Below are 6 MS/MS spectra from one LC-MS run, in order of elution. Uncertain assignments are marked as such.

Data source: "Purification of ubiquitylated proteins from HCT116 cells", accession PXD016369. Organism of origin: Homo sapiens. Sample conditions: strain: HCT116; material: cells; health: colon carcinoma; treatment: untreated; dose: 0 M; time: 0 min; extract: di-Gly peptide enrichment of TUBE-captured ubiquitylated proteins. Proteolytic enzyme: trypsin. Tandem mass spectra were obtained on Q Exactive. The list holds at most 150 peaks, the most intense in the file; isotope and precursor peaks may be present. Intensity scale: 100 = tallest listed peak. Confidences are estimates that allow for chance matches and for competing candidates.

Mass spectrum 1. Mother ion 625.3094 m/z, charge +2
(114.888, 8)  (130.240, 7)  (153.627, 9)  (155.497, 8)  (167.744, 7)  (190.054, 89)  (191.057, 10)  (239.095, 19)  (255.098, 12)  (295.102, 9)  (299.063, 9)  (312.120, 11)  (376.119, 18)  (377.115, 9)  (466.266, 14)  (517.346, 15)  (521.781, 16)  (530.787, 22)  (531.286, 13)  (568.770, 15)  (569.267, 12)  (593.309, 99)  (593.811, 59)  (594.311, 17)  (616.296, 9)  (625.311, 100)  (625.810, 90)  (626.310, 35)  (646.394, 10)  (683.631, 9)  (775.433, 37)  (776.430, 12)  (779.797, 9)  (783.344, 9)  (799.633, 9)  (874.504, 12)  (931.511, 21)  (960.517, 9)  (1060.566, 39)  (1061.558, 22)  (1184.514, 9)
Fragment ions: 517.346 (y3), 646.394 (y4), 775.433 (y5), 874.504 (y6), 466.266 (y7 2+), 1060.566 (y8), 530.787 (y8 2+), 190.054 (b1), 376.119 (b3), 521.781 (y8-H2O 2+), 255.098 (b2-CH4SO), 312.120 (b3-CH4SO), 593.309 (precursor-CH4SO 2+), 625.311 (precursor 2+), 191.057 (b1 isotope), 531.286 (y8 2+ isotope), 593.811 (precursor-CH4SO 2+ isotope), 594.311 (precursor-CH4SO 2+ 2nd isotope), 625.810 (precursor 2+ isotope), 626.310 (precursor 2+ 2nd isotope), 776.430 (y5 isotope)
Ranking:
* [+42.0106]-M[+15.9949]EGVEEKKK[+114.0429] (prob. 45%)
* [+42.0106]-M[+15.9949]EGVEEK[+114.0429]KK (prob. 25%)
* [+42.0106]-M[+15.9949]EGVEEKK[+114.0429]K (prob. 25%)
Localization is not certain.
Protein match: Large ribosomal subunit protein uL30 (RPL7, P18124)

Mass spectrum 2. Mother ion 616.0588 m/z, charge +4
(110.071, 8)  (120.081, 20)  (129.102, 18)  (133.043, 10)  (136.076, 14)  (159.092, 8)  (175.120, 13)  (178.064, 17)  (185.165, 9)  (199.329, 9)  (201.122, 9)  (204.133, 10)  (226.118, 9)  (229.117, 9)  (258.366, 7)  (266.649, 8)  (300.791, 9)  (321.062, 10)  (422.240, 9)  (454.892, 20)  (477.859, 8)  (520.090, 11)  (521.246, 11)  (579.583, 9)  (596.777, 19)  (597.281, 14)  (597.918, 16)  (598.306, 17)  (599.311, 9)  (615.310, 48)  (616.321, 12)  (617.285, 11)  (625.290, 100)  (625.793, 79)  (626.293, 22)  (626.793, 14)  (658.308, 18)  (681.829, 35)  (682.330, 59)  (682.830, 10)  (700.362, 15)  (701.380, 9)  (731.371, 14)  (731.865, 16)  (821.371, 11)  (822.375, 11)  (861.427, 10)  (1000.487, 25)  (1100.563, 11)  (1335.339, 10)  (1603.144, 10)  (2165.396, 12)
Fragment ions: 175.120 (y1), 521.246 (y4), 658.308 (y5), 821.371 (y6), 596.777 (y10 2+), 625.290 (y11 2+), 681.829 (y12 2+), 454.892 (y12 3+), 731.371 (y13 2+), 1000.487 (b8), 598.306 (b10-NH3 2+), 201.122 (EV-CO internal), 229.117 (EV internal), 110.071 (immonium H), 133.043 (immonium C(cam)), 136.076 (immonium Y), 597.281 (y10 2+ isotope), 625.793 (y11 2+ isotope), 626.293 (y11 2+ 2nd isotope), 626.793 (y11 2+ 3rd isotope), 822.375 (y6 isotope)
Ranking:
* LGTEK[+114.0429]EVEVIGGADKYHSVC[+57.0215]R (prob. 90%)
Precursor mass error: -0.3 ppm | Intensity explained: 52% | Protein match: Thymidine kinase, cytosolic (TK1, P04183) | Order not shown by the fragments: L1-E8, G12-K15, S18-C20

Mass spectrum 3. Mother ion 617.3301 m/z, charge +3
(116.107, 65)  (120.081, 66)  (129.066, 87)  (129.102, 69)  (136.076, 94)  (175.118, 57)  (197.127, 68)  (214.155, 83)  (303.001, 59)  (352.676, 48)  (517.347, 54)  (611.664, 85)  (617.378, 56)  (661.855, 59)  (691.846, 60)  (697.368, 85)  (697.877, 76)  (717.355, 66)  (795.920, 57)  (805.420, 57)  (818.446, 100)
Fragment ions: 175.118 (y1), 818.446 (y6), 661.855 (y10 2+), 697.368 (y11 2+), 795.920 (y13-H2O 2+), 214.155 (a2), 611.664 (precursor-NH3 3+), 136.076 (immonium Y)
Ranking:
* QISQAYEVLSDAK[+114.0429]KR (prob. 55%)
* QISQAYEVLSDAKK[+114.0429]R (prob. 35%)
Localization is not certain.
Protein match: DnaJ homolog subfamily A member 1 (DNAJA1, P31689)

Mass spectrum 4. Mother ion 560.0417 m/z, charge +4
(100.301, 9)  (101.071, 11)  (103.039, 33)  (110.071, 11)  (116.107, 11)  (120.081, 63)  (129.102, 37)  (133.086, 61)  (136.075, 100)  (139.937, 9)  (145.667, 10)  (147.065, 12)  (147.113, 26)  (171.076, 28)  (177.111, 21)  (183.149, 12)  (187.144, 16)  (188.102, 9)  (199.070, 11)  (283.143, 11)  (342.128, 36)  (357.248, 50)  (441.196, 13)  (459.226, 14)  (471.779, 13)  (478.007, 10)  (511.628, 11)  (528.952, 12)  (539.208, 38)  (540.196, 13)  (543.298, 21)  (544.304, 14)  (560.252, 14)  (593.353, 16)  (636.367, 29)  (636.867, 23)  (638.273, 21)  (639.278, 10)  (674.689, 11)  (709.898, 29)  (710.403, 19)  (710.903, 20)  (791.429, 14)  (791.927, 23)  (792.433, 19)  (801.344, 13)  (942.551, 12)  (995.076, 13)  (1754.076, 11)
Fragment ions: 147.113 (y1), 357.248 (y3), 942.551 (y8), 471.779 (y8 2+), 636.367 (y10 2+), 709.898 (y11 2+), 791.429 (y12 2+), 674.689 (y16 3+), 129.102 (y1-H2O), 199.070 (b2-NH3), 539.208 (b5-H2O), 540.196 (b5-NH3), 638.273 (b6-H2O), 801.344 (b7-H2O), 101.071 (a1), 188.102 (a2), 342.128 (PED internal), 441.196 (PEDV internal), 120.081 (immonium F), 136.075 (immonium Y), 636.867 (y10 2+ isotope), 639.278 (b6-H2O isotope), 710.403 (y11 2+ isotope), 710.903 (y11 2+ 2nd isotope), 791.927 (y12 2+ isotope), 792.433 (y12 2+ 2nd isotope)
Ranking:
* QSPEDVYFSK[+114.0429]SEQLKPLK (prob. 90%)
Precursor mass error: +0.1 ppm | Intensity explained: 64% | Protein match: Ephrin type-A receptor 2 (EPHA2, P29317) | Order not shown by the fragments: Q1-S2, P3-V6, S9-K10, S11-K15, P16-L17

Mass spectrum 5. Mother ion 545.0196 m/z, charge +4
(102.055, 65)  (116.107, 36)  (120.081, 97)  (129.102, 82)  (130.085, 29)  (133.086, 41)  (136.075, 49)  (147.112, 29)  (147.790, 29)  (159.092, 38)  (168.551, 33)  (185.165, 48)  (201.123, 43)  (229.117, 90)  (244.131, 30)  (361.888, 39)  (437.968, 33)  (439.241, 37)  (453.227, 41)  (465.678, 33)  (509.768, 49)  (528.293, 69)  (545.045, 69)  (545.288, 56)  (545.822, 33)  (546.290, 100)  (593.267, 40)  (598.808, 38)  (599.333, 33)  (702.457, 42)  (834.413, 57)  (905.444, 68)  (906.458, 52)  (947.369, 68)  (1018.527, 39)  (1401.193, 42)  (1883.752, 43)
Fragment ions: 147.112 (y1), 834.413 (y6), 905.444 (y7), 453.227 (y7 2+), 1018.527 (y8), 509.768 (y8 2+), 947.369 (b8), 129.102 (y1-H2O), 130.085 (y1-NH3), 465.678 (b8-NH3 2+), 102.055 (immonium E), 159.092 (immonium W)
Ranking:
* WKDSDEADLVLAK[+114.0429]EANMK (prob. 90%)
Precursor mass error: +1.0 ppm | Intensity explained: 33% | Protein match: Chromobox protein homolog 3 (CBX3, Q13185) | Order not shown by the fragments: W1-D8, L9-V10, K13-M17

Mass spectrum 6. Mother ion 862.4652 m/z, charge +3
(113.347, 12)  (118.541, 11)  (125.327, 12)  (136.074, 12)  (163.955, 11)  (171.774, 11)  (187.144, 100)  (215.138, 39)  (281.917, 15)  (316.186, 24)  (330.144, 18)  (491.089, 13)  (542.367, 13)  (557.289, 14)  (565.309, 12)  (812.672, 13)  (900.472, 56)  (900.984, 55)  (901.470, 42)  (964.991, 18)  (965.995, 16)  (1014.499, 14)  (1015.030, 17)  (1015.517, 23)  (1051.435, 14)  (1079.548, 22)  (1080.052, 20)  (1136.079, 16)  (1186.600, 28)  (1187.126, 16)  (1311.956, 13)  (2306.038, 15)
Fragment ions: 900.472 (y15 2+), 964.991 (y16 2+), 215.138 (b2), 316.186 (b3), 187.144 (a2)
Ranking:
* TITLEVEPSDTIENVK[+114.0429]AKIQDK (prob. 25%)
* TITLEVEPSDTIENVKAK[+114.0429]IQDK (prob. 20%)
* TITLEVEPSDTIENVKAKIQDK[+114.0429] (prob. 15%)
Localization is not certain.